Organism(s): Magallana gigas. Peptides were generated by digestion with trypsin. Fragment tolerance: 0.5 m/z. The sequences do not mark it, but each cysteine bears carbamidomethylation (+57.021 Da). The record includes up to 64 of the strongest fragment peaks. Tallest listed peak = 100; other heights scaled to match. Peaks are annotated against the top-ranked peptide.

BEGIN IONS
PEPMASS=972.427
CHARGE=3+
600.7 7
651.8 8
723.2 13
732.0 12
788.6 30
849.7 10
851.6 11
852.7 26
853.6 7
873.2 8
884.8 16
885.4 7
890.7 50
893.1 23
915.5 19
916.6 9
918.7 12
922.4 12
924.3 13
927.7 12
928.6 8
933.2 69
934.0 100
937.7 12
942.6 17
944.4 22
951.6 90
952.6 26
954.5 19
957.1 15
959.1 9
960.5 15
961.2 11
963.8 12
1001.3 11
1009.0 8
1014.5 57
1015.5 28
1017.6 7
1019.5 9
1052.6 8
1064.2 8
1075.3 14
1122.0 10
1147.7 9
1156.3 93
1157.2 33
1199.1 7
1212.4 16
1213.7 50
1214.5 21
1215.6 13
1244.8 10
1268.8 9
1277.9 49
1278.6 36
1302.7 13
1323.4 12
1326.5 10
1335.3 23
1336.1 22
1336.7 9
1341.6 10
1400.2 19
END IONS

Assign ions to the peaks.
{"1052.6": "y8", "1212.4": "y9 +C", "951.6": "y15++", "1014.5": "b9", "732.0": "b13++", "788.6": "b14++ +I", "1156.3": "b19++", "1213.7": "b20++ +D", "1277.9": "b21++ +Q", "1335.3": "b22++ +D", "890.7": "b22+++", "852.7": "b15++ or y13++", "915.5": "b8 or y7", "1001.3": "y16++ or b17++", "1015.5": "b9 M+1"}

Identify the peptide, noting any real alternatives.
KHDNSEGFVPTSYIQCHFYDQDEV - firm

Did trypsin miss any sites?
It contains 1, located after K1.